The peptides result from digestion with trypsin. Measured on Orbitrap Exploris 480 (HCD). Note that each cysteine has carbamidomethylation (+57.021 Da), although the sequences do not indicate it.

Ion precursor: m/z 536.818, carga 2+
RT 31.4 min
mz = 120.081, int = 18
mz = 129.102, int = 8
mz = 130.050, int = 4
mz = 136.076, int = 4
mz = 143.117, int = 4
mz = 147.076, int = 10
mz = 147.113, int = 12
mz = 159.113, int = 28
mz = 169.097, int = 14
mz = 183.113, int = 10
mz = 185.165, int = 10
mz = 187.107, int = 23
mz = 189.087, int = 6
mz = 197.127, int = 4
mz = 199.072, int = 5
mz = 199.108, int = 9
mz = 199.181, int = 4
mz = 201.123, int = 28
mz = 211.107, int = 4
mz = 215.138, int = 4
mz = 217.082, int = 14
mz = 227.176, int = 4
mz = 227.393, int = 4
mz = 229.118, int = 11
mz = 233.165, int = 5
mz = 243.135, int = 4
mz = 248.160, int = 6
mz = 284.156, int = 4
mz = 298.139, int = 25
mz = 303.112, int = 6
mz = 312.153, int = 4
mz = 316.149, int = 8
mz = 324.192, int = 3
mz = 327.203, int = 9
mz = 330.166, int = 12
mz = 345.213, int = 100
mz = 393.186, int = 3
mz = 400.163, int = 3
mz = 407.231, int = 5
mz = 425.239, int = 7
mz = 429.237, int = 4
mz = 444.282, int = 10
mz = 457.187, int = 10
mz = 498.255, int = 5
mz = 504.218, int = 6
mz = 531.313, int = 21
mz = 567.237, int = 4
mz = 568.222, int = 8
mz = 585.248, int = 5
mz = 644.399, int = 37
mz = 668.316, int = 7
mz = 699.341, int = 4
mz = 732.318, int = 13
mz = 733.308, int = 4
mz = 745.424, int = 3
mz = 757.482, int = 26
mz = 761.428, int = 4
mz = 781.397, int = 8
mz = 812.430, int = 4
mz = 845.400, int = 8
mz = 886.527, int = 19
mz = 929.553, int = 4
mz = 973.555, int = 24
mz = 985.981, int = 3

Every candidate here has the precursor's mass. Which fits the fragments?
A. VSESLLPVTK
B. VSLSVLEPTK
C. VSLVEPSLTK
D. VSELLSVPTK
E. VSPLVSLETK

D

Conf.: confident
Peak annotations: y1-H2O+ (129.102), y1+ (147.113), a2+ (159.113), b2-H2O+ (169.097), internal LS-H2O (183.113), b2+ (187.107), internal SE-CO (189.087), internal VP (197.127), internal SE-H2O (199.072), internal PT (199.108), internal LL-CO (199.181), internal LS (201.123), internal EL-CO (215.138), internal SE (217.082), internal LL (227.176), internal EL (243.135), y2+ (248.160), b3-H2O+ (298.139), internal SEL-H2O (312.153), b3+ (316.149), y3-H2O+ (327.203), internal SEL (330.166), y3+ (345.213), b4+ (429.237), y4+ (444.282), y5+ (531.313), y6+ (644.399), y7+ (757.482), y8+ (886.527), y9+ (973.555)